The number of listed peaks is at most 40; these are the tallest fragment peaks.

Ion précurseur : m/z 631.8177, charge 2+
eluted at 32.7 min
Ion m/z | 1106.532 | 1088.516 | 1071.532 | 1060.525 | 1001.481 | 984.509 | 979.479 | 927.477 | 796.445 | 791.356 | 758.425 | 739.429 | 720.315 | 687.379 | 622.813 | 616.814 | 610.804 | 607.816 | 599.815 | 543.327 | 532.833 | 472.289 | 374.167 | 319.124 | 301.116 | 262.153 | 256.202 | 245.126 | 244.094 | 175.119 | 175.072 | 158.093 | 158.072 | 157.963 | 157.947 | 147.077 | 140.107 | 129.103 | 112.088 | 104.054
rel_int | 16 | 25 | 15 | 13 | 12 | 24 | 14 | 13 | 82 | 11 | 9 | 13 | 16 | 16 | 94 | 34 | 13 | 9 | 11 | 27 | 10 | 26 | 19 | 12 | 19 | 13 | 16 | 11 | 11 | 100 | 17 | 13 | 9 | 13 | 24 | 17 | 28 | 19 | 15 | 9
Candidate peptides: {"SSSGMGGRAPLSR": "99%"}
Elemental formula: C49H87N19O18S
Theoretical neutral mass: 1261.6197 Da
Error: +0.9 ppm
Share of listed intensity explained: 70%
Species: Homo sapiens
Measured neutral mass: 1261.621 Da
Order not shown by the fragments: S3-G4, M5-R8, P10-L11
Peak annotations: 104.054 [M immonium] | 112.088 [R-NH3 immonium] | 147.077 [a_2] | 158.093 [y_1-NH3] | 175.072 [b_2] | 175.119 [y_1] | 244.094 [b_3-H2O] | 245.126 [y_2-NH3] | 262.153 [y_2] | 301.116 [b_4-H2O] | 319.124 [b_4] | 472.289 [y_4] | 543.327 [y_5] | 622.813 [prec-H2O^2] | 720.315 [b_8] | 739.429 [y_7-NH3] | 791.356 [b_9] | 796.445 [y_8-NH3] | 927.477 [y_9-NH3] | 984.509 [y_10-NH3] | 1001.481 [b_11] | 1060.525 [a_12] | 1071.532 [y_11-NH3] | 1088.516 [b_12]

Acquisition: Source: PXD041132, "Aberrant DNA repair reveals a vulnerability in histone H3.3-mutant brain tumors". Sample origin: Homo sapiens. The protease used was trypsin. Instrument and fragmentation method: Q Exactive HF, HCD.